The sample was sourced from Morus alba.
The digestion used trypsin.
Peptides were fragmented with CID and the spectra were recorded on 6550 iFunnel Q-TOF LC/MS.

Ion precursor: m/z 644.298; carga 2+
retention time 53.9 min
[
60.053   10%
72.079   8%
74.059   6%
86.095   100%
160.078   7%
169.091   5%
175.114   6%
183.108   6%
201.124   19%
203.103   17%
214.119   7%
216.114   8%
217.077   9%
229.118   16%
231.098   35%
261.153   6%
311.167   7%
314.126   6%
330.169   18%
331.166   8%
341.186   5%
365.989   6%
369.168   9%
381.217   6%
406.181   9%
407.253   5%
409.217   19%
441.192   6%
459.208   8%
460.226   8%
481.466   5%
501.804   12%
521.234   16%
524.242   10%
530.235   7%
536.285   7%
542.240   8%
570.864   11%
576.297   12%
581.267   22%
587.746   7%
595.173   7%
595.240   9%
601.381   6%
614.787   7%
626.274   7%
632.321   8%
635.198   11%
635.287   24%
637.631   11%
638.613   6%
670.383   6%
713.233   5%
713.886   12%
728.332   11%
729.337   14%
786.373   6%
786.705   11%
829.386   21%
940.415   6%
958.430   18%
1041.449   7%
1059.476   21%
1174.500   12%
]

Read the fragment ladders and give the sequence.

The precursor at m/z 644.298, charge 2+, has a neutral mass of 1286.581 Da.

Series: y; read from: C-terminus; start: water plus a proton (19.018):
y? 409.217: +390.199 = a gap (residues unknown)
y? 524.242: +115.025 = D
y? 581.267: +57.025 = G
y? 728.332: +147.065 = F
y? 829.386: +101.054 = T
y? 958.430: +129.044 = E
y? 1059.476: +101.046 = T
y? 1174.500: +115.024 = D
Whole peptide (MH+) minus the last y ion: 113.09 = L/I

The b-ion series, read from the N-terminus, with a start of 1.007 (one proton):
b2 229.118: +228.111 = a gap, perhaps D + L/I, or E + V, or M + P
b3 330.169: +101.051 = T
b4 459.208: +129.039 = E

Together the steps give LDTETFGD<390.199>, with each open stretch written as its mass. Any L could be I.

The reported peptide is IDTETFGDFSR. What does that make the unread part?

390.199 = FSR (calculated 390.202)
Total: 1286.578 Da calculated, 1286.581 Da from the precursor.

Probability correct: 0.99
Interpreted peaks:
mz,ion
409.217,y3
524.242,y4
581.267,y5
728.332,y6
829.386,y7
958.430,y8
1059.476,y9
530.235,y9 2+
1174.500,y10
587.746,y10 2+
229.118,b2
330.169,b3
459.208,b4
940.415,y8-H2O
1041.449,y9-H2O
521.234,y9-H2O 2+
441.192,b4-H2O
542.240,b5-H2O
201.124,a2
635.287,precursor-H2O 2+
203.103,TE-CO internal
231.098,TE internal
74.059,imm. T
86.095,imm. L/I